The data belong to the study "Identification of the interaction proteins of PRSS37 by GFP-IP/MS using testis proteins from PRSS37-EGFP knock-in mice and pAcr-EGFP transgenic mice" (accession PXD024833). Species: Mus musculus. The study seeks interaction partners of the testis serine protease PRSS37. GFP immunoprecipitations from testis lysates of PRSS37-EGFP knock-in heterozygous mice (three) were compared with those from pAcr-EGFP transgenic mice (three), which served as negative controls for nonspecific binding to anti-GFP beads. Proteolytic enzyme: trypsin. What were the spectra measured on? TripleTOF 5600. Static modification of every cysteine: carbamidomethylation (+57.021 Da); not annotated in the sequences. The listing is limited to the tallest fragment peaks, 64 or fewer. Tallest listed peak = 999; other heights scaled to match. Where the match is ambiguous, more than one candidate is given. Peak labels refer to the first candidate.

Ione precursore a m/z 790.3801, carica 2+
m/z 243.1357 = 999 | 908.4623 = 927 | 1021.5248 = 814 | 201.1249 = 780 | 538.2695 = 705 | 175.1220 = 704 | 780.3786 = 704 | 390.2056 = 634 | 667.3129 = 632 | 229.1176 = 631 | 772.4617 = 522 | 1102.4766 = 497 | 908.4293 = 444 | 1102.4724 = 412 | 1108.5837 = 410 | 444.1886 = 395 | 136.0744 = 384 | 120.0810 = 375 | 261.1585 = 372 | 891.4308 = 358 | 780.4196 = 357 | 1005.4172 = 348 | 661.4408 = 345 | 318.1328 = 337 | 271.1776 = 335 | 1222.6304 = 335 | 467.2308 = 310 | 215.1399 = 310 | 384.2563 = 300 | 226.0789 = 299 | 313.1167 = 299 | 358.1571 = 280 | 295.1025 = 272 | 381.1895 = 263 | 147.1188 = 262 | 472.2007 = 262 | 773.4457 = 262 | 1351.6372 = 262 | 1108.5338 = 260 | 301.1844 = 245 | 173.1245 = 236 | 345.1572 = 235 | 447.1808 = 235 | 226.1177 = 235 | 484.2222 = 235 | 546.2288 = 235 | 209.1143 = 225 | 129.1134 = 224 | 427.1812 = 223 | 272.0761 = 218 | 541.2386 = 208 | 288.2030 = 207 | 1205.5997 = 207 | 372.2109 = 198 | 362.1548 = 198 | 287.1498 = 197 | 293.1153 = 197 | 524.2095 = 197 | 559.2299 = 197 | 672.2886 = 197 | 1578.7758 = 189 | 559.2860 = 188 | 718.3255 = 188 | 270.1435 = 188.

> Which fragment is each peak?
175.1220 -> y1 | 467.2308 -> y3 | 538.2695 -> y4 | 667.3129 -> y5 | 780.3786 -> y6 | 908.4623 -> y7 | 1021.5248 -> y8 | 1108.5837 -> y9 | 1222.6304 -> y10 | 1351.6372 -> y11 | 229.1176 -> b2 | 358.1571 -> b3 | 472.2007 -> b4 | 559.2299 -> b5 | 891.4308 -> y7-NH3 | 1205.5997 -> y10-NH3 | 201.1249 -> a2 | 129.1134 -> imm. R | 136.0744 -> imm. Y

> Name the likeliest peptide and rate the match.
DLENSLQIEAYER - 99%

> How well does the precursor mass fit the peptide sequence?
Calculated m/z: 790.3836; error: -4.4 ppm.

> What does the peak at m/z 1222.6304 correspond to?
The signal at m/z 1222.6304 is annotated y10: the last 10 residues (NSLQIEAYER), charge 1+.

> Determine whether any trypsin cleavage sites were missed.
Missed cleavages: none.

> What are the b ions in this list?
b2, b3, b4 and b5.